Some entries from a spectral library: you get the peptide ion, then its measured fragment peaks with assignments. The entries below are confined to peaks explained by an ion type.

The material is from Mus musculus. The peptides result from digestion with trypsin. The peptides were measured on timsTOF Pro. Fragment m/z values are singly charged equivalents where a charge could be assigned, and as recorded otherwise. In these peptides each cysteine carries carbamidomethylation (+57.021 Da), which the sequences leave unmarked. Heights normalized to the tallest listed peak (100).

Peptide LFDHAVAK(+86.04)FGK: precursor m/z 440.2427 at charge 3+
351.203 3 y3
434.235 2 parent-H2O 3+
513.247 2 b4
565.333 3 y4
584.282 5 b5
636.373 17 y5
683.345 2 b6
735.434 4 y6
754.393 2 b7
806.474 5 y7
943.535 4 y8
1058.562 28 y9
1187.620 8 y10-H2O
1205.634 100 y10
Match confidence: 90%

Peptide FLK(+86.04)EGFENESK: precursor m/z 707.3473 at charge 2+
475.290 5 b3
477.231 2 y4
604.335 2 b4
606.269 1 y5
753.341 2 y6
810.362 10 y7
939.405 11 y8
1153.536 14 y9
1266.614 3 y10
1413.687 100 parent
Match confidence: 90%